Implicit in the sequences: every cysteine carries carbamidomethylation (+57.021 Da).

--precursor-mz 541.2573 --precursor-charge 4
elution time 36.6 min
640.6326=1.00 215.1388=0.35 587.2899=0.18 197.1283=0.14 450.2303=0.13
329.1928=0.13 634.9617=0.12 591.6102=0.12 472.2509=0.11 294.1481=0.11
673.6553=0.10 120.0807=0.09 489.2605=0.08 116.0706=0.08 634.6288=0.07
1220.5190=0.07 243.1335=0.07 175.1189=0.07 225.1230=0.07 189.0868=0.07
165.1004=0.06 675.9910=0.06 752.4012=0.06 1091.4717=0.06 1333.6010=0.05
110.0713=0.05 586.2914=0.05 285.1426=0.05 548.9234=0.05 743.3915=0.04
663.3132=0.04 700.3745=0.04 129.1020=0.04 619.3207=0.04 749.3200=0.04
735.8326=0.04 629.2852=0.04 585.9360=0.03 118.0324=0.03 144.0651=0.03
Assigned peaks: 175.12 (y1 +R), 450.23 (y4 +TSS), 587.29 (y5 +H), 294.15 (y5 2+), 700.37 (y6 +I), 586.29 (y10 2+), 548.92 (y14 3+), 591.61 (y15 3+ +Q), 640.63 (y16 3+ +F), 673.66 (y17 3+ +V), 144.07 (b1 +[Acetyl]-T), 243.13 (b2 +V), 1333.60 (b11), 285.14 (y5-H2O 2+), 225.12 (b2-H2O), 116.07 (a1), 215.14 (a2), 189.09 (internal TS), 110.07 (imm(H)), 120.08 (imm(F))
Peptide: [Acetyl]-TVFQSRDDINDEIHTSSR (very likely, 85%)
Mods: acetylation on the N-terminus | Explained intensity: 68% | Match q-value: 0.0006 | Source protein: Condensin complex subunit capg-1 (capg-1, G5EFJ4) | Location: 92-109 | Protein's organism: Caenorhabditis elegans

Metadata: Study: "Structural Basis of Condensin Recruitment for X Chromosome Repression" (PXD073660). Species: Caenorhabditis elegans. The protein sample was treated with trypsin for digestion. The spectra were recorded on Orbitrap Ascend.